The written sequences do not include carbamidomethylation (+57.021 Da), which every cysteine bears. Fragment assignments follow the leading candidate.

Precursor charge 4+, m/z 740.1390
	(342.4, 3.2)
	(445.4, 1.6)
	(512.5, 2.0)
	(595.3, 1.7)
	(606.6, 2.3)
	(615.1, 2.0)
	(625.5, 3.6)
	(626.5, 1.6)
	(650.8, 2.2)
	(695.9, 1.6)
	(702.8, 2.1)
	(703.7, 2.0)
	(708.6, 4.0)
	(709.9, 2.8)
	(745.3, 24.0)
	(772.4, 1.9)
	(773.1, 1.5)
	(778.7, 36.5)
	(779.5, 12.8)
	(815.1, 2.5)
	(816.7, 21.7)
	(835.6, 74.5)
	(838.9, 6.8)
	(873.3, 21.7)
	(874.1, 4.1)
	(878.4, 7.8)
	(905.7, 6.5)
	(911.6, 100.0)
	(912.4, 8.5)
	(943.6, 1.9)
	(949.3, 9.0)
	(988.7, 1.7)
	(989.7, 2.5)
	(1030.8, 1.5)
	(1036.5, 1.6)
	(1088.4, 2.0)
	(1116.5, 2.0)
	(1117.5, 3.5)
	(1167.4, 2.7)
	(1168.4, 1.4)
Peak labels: no assignments
ID: unknown
Precursor neutral mass: 2956.527 Da

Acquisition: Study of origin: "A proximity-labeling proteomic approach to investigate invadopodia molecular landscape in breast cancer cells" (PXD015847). Sample origin: Homo sapiens. Sample details: strain: MDA-MB-231; material: cells; extract: avidin pulldown of biotinylated proteins. Proteins were proteolysed with trypsin. The mass spectrometer used for acquisition was LTQ Orbitrap Velos. Fragment m/z values are accurate only to about 0.5.